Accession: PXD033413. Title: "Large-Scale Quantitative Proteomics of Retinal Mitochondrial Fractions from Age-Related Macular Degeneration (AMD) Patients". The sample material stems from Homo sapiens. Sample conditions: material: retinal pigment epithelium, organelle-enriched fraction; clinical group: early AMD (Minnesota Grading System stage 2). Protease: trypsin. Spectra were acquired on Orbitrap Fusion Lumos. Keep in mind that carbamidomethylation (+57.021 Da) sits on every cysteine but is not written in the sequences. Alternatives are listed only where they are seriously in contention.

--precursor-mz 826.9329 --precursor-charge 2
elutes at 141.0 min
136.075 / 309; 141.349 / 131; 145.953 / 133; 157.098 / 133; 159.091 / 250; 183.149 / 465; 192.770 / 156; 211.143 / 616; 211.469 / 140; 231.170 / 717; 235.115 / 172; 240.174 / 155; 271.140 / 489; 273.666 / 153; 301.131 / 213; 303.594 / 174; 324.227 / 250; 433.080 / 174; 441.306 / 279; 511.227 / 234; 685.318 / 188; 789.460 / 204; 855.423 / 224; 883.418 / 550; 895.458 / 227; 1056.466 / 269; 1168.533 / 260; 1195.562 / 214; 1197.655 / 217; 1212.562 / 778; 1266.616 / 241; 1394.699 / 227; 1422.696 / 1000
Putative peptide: GVNWAAFHPTMPLIV (probable)
Modified residues: none; Error: -1.9 ppm; Explained intensity: 65%; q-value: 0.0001; From protein: Coatomer subunit alpha (COPA, P53621)
Peak assignments: 231.170 (y2 +IV); 441.306 (y4 +PL); 157.098 (b2 +GV); 271.140 (b3 +N); 883.418 (b8); 1212.562 (b11 +PTM); 1422.696 (b13 +PL); 511.227 (b5-NH3); 855.423 (a8); 1394.699 (a13); 183.149 (internal PL-CO); 211.143 (internal PL); 301.131 (internal NW); 324.227 (internal PLI); 159.091 (imm W)